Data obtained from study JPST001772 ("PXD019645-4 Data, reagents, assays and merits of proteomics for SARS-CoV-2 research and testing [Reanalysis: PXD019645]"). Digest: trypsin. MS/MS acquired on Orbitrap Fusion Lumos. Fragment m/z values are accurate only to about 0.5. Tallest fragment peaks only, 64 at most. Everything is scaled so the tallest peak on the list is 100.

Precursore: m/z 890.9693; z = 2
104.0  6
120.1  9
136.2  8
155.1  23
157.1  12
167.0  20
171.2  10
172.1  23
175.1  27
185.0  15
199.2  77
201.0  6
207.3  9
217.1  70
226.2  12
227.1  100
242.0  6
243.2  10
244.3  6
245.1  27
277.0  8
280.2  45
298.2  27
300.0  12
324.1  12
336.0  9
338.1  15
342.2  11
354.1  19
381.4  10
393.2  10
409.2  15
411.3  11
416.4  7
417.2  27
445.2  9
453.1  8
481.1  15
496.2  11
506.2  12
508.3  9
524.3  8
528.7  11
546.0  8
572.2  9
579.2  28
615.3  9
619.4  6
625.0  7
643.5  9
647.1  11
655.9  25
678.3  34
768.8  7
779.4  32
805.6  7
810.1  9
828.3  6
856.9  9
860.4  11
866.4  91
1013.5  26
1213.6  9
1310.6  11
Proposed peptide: MLPEPSLFSTVQLYR (high, 99%)
Mods: none
Elemental formula: C82H129N19O23S
Error: +0.6 ppm
Explained intensity: 49%
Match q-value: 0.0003
Observed mass: 1779.924 Da
Labelled peaks: 120.1 immonium F; 136.2 immonium Y; 157.1 y1-H2O; 175.1 y1; 217.1 a2; 227.1 b2-H2O; 245.1 b2; 324.1 b3-H2O; 338.1 y2; 342.2 b3; 453.1 b4-H2O; 579.2 y4; 655.9 y11++; 678.3 y5; 768.8 y13++; 779.4 y6; 866.4 y7; 1013.5 y8; 1213.6 y10; 1310.6 y11